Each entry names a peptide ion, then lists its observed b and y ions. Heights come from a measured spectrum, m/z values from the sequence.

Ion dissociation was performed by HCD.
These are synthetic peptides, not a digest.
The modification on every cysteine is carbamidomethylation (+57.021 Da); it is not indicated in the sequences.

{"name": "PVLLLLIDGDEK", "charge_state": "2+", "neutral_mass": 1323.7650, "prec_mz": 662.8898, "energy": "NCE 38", "mass_to_charge": [147.1128,197.1284,276.1554,310.2125,391.1823,423.2966,448.2038,536.3807,563.2308,676.3148,789.3989,902.4829,1015.5670,1128.6511], "intensity": [146,1000,175,659,79,204,350,60,331,285,308,230,164,174], "assignment": ["y1","b2","y2","b3","y3","b4","y4","b5","y5","y6","y7","y8","y9","y10"]}

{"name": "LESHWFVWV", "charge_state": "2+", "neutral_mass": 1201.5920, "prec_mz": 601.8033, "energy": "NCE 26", "mass_to_charge": [118.0863,304.1656,467.2249,543.2638,653.3042,800.3726,899.4410,1085.5204], "intensity": [102,360,54,141,60,261,1000,163], "assignment": ["y1","y2","b4","b8++","b5","b6","b7","b8"]}

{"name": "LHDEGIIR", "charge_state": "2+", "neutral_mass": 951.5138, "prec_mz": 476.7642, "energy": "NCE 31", "mass_to_charge": [175.1190,251.1503,288.2030,366.1772,401.2871,420.2221,458.3085,495.2198,552.2413,587.3511,665.3253,702.3781,778.4094,839.4370], "intensity": [142,290,17,61,6,1000,85,8,16,232,33,666,8,47], "assignment": ["y1","b2","y2","b3","y3","y7++","y4","b4","b5","y5","b6","y6","b7","y7"]}

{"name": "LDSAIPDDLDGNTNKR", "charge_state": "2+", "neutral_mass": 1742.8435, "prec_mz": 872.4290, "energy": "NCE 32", "mass_to_charge": [175.1190,229.1183,303.2139,316.1503,387.1874,417.2568,500.2715,516.7571,518.3045,574.2706,622.7969,632.3475,679.3389,689.3689,758.3735,804.3959,917.4799,1032.5068,1147.5338,1226.5536,1244.5865,1357.6707], "intensity": [58,77,9,138,326,13,44,23,19,14,346,12,33,228,22,74,108,97,45,42,1000,28], "assignment": ["y1","b2","y2","b3","b4","y3","b5","y9++","y4","y10++","y11++","y5","y12++","y6","y14++","y7","y8","y9","y10","b12","y11","y12"]}

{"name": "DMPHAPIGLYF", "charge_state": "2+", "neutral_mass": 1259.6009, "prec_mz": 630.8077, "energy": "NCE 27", "mass_to_charge": [166.0863,329.1496,410.1945,466.7366,481.1864,499.2551,548.2682,552.2235,612.3392,762.3604,819.3818,932.4658,1014.5407,1095.5292], "intensity": [512,640,20,143,30,25,38,266,26,103,218,1000,48,167], "assignment": ["y1","y2","b8++","b9++","b4","y4","b10++","b5","y5","b7","b8","b9","y9","b10"]}

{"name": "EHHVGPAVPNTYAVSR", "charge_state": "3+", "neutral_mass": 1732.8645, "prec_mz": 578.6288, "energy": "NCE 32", "mass_to_charge": [175.1190,262.1510,267.1088,280.6324,298.1635,329.1588,361.2194,364.6774,404.1677,414.2116,432.2565,454.2352,503.2361,503.7694,519.7594,560.2576,570.2833,595.3198,657.3104,696.3675,728.3475,810.4105,827.4158,907.4632,1006.5316,1077.5687,1231.6429], "intensity": [78,72,64,15,8,99,115,350,243,105,338,718,250,14,9,181,8,329,18,439,499,466,482,1000,14,10,7], "assignment": ["y1","y2","b2","b5++","y5++","b6++","y3","b7++","b3","b8++","y4","y8++","b4","y9++","b10++","b5","b11++","y5","b6","y6","b7","y7","b8","y8","y9","y10","y12"]}

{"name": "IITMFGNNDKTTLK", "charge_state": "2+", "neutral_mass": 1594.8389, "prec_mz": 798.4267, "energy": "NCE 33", "mass_to_charge": [147.1128,227.1754,260.1969,328.2231,361.2445,459.2636,462.2922,495.7644,569.2986,590.3872,606.3320,634.8188,685.3427,705.4141,741.8847,819.4570,933.5000,990.5214,1137.5898,1235.6089,1268.6304,1336.6566,1369.6780,1449.7406], "intensity": [337,815,155,796,114,57,145,142,591,287,40,221,624,119,175,82,202,1000,905,40,399,43,719,40], "assignment": ["y1","b2","y2","b3","y3","b4","y4","y9++","y10++","y5","b5","y11++","y12++","y6","y13++","y7","y8","y9","y10","b11","y11","b12","y12","b13"]}

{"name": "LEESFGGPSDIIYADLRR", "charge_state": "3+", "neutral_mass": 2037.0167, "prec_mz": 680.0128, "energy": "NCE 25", "mass_to_charge": [175.1190,243.1339,372.1765,459.2086,606.2770,659.8593,688.3701,716.8808,790.4150,833.9310,898.4523,962.9736], "intensity": [124,615,150,67,49,126,261,1000,555,575,896,90], "assignment": ["y1","b2","b3","b4","b5","y11++","y12++","y13++","y14++","y15++","y16++","y17++"]}

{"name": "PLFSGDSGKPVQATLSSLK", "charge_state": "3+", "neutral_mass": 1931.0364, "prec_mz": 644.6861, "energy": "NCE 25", "mass_to_charge": [147.1128,211.1441,260.1969,347.2289,358.2125,434.2609,445.2445,493.7507,502.2660,522.3084,543.2849,547.3450,586.3559,607.3142,614.8666,617.2930,642.8328,648.3926,658.3826,704.3250,715.8961,719.4298,744.4069,749.8986,761.3464,787.9229,793.4147,847.4883,861.4570,889.4414,917.9991,1043.6095], "intensity": [45,530,43,17,152,21,68,8,18,167,39,10,10,27,24,70,17,18,131,19,51,51,191,9,30,389,15,54,1000,84,179,128], "assignment": ["y1","b2","y2","y3","b3","y4","b4","b10++","b5","y10++","b11++","y5","y11++","b12++","y12++","b6","b13++","y6","y13++","b7","y14++","y7","y15++","b15++","b8","y16++","b16++","y8","y17++","b9","y18++","y10"]}

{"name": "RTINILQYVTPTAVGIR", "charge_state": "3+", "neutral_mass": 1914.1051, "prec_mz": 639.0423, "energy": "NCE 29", "mass_to_charge": [175.1190,243.1452,288.2030,299.6872,345.2245,356.2292,357.2189,371.2401,407.7427,420.2585,444.2929,485.2831,501.7902,515.3300,538.8086,551.3244,598.3671,601.8482,616.3777,650.3746,711.4512,713.4304,814.4620,814.4781,829.4854,839.5098,913.5466,1002.5731,1076.6099,1101.6415,1202.6892,1204.6685], "intensity": [33,9,4,45,48,205,288,13,135,133,52,108,202,70,4,23,473,185,96,6,289,1000,730,730,7,595,209,309,174,88,69,69], "assignment": ["y1","b4++","y2","b5++","y3","b6++","y7++","b3","y8++","b7++","y4","b4","b8++","y5","y10++","b9++","b5","b10++","y6","b11++","b6","y7","b15++","y8","y15++","b7","y9","b8","y10","b9","b10","y11"]}

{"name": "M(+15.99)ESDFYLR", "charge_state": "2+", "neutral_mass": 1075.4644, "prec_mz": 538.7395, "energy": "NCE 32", "mass_to_charge": [175.1190,277.0853,288.2030,299.6710,364.1173,451.2664,479.1442,598.3348,713.3617,800.3937,929.4363], "intensity": [289,194,255,28,45,397,18,578,372,1000,278], "assignment": ["y1","b2","y2","y4++","b3","y3","b4","y4","y5","y6","y7"]}

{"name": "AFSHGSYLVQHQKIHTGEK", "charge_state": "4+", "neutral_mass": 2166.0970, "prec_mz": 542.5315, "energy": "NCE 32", "mass_to_charge": [147.1128,219.1128,276.1554,286.1454,306.1448,333.1768,342.6874,359.8648,375.6639,406.7349,432.2060,434.2245,435.5739,443.2037,470.7642,473.2685,500.2252,527.6230,539.2936,571.2834,575.6408,578.6339,587.2573,603.3229,612.3164,621.3271,650.3378,652.8571,674.3378,678.3282,684.3675,699.3606,709.3992,742.3757,750.3206,790.9308,798.9177,812.4625,834.4468,862.9576,863.4046,940.5211,962.4730,1077.5800,1090.5316,1205.6385], "intensity": [264,378,36,159,39,182,91,186,36,34,74,489,151,111,83,101,26,110,1000,451,198,147,127,358,31,745,854,914,233,84,268,414,417,88,563,135,51,255,124,632,889,164,222,99,100,37], "assignment": ["y1","b2","y2","y5++","b3","y3","y6++","y9+++","b7++","y7++","b8++","y4","y11+++","b4","y8++","y12+++","b5","y13+++","y9++","y5","y15+++","b15+++","b6","y10++","b16+++","y16+++","y17+++","y11++","b18+++","b12++","y6","y18+++","y12++","b13++","b7","y13++","b14++","y7","y14++","y15++","b8","y8","b9","y9","b10","y10"]}

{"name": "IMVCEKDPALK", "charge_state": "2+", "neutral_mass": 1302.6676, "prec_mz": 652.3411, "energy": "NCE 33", "mass_to_charge": [147.1128,245.1318,260.1969,331.2340,344.2002,428.2867,480.7446,487.2277,504.2309,522.7463,530.2788,543.3137,579.2883,595.7990,633.2735,671.4086,761.3685,876.3954,960.4819,1044.4852,1059.5503,1157.5693,1190.5908], "intensity": [220,494,204,53,67,1000,181,8,22,17,255,80,7,179,68,99,17,309,276,88,263,28,38], "assignment": ["y1","b2","y2","y3","b3","y4","y8++","b8++","b4","b9++","y9++","y5","b10++","y10++","b5","y6","b6","b7","y8","b9","y9","b10","y10"]}